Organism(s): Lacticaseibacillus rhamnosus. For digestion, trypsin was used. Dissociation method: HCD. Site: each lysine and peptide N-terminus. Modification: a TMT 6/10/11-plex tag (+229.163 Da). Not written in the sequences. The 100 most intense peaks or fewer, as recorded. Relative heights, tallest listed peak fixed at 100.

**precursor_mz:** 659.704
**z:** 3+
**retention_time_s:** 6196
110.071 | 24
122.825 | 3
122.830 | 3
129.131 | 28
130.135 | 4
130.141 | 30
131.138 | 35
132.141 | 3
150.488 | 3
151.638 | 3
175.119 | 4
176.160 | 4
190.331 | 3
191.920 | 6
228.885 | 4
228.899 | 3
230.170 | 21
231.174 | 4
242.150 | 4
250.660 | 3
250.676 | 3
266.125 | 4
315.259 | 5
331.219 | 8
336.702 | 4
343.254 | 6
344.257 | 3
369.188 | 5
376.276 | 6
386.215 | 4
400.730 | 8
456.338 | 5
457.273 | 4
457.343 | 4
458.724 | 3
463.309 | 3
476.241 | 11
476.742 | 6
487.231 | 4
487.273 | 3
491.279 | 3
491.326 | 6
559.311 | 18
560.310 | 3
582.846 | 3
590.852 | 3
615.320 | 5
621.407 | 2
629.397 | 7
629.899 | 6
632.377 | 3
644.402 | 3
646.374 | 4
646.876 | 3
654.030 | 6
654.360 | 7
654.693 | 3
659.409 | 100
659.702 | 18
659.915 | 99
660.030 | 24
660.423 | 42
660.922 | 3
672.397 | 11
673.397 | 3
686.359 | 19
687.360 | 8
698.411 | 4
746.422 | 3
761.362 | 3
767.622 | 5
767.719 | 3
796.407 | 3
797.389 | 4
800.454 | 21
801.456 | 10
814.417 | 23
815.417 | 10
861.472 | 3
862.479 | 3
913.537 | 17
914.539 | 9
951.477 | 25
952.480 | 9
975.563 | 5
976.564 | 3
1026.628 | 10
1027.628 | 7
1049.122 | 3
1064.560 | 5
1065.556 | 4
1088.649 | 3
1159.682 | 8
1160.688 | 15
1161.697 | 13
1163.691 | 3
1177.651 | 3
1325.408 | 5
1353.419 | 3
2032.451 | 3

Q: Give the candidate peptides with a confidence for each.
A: TPMLQLLHQAQTPNR (prob. 99%)

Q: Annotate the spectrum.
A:
mz,ion
110.071,Imm-H
129.131,tag reporter
130.135,tag reporter
130.141,tag reporter
131.138,tag reporter
132.141,tag reporter isotope
175.119,y1
230.170,cleaved tag
231.174,cleaved tag isotope
242.150,int(LQ)
266.125,int(HQ)
331.219,b1
369.188,y3-NH3
386.215,y3
476.241,y8 2+
476.742,y8 2+ isotope
559.311,b3
560.310,b3 isotope
615.320,y5
644.402,a4
646.374,b9 2+
646.876,b9 2+ isotope
654.030,precursor-NH3 3+
654.360,precursor-NH3 3+ isotope
654.693,precursor-NH3 3+ 2nd isotope
659.702,precursor 3+
660.030,precursor 3+ isotope
672.397,b4
673.397,b4 isotope
686.359,y6
687.360,y6 isotope
796.407,y7-H2O
797.389,y7-NH3
800.454,b5
801.456,b5 isotope
814.417,y7
815.417,y7 isotope
913.537,b6
914.539,b6 isotope
951.477,y8
952.480,y8 isotope
1026.628,b7
1027.628,b7 isotope
1064.560,y9
1065.556,y9 isotope
1163.691,b8
1177.651,y10

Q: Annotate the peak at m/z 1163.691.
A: The peak at m/z 1163.691 is b8: the first 8 residues (TPMLQLLH), charge 1+.